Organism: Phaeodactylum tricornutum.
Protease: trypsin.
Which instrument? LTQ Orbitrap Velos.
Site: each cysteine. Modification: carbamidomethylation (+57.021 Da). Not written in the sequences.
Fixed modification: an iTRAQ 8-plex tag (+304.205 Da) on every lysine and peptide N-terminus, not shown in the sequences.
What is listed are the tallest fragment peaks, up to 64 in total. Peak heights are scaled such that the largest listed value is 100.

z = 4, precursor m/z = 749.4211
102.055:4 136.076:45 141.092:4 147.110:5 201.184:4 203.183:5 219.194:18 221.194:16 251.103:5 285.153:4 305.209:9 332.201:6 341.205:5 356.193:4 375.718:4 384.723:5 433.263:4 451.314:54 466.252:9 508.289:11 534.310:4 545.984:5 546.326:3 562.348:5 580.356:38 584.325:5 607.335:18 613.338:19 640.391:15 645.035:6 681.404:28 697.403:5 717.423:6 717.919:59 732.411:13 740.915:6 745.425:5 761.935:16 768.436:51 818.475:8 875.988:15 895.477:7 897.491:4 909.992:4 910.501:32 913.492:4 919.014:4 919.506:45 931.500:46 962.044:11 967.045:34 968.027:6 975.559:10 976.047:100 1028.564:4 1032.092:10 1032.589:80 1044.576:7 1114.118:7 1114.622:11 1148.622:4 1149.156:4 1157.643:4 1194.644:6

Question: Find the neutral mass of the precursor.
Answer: Multiplying (m/z − 1.00728) by 4 gives a neutral mass of 2993.655 Da.

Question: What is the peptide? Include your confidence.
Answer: QTIEAKNEIDSLIYSTEK
Probability: 99%

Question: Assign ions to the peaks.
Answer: {"y1": 451.314, "y2": 580.356, "y3": 681.404, "y3^2+": 341.205, "y4": 768.436, "y4^2+": 384.723, "y5": 931.500, "y5^2+": 466.252, "y6": 1044.576, "b1": 433.263, "b2": 534.310, "b6^2+": 640.391, "b7^2+": 697.403, "b8^2+": 761.935, "b9^2+": 818.475, "b10^2+": 875.988, "b11^2+": 919.506, "b12^2+": 976.047, "b13^2+": 1032.589, "b14^2+": 1114.118, "b15^2+": 1157.643, "y2-H2O": 562.348, "y3-H2O^2+": 332.201, "y4-H2O^2+": 375.718, "y5-H2O": 913.492, "b11-H2O^2+": 910.501, "b12-H2O^2+": 967.045, "b15-H2O^2+": 1148.622, "internal YS": 251.103, "immonium E": 102.055, "immonium Y": 136.076, "cleaved tag": 305.209, "b14^2+ isotope": 1114.622}